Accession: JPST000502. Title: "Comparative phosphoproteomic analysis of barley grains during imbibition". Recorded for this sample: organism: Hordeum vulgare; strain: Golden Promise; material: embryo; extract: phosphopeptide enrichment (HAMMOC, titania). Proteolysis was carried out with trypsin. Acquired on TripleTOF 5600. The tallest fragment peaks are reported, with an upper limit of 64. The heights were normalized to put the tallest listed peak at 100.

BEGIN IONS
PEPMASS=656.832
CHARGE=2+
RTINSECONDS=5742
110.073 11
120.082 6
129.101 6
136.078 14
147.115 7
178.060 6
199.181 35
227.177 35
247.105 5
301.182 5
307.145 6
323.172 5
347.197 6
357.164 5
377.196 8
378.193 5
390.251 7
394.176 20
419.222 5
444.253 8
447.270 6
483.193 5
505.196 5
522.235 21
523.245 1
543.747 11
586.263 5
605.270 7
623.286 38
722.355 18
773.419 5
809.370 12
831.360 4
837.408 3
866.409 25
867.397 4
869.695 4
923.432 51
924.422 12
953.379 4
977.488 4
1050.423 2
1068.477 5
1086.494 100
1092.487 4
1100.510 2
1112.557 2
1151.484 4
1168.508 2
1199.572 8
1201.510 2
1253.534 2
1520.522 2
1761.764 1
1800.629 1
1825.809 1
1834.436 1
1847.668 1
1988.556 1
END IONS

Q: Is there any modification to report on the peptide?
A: Yes, the peptide carries carbamidomethylation on C12.

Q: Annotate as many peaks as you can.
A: 129.101 y1-H2O, 136.078 imm. Y, 147.115 y1, 199.181 a2, 227.177 b2, 307.145 y2, 394.176 y3, 522.235 y5, 543.747 y11²⁺, 605.270 y6-H2O, 623.286 y6, 722.355 y7, 773.419 b8-H2O, 866.409 y9, 923.432 y10, 1068.477 y11-H2O, 1086.494 y11, 1199.572 y12

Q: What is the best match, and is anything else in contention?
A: {"IIYGGSVTGASC(+57.02)K": 0.99}

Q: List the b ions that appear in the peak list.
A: b2.

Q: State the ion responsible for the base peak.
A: m/z: 1086.494 | Ion: y11 | Description: the last 11 residues (YGGSVTGASCK), charge 1+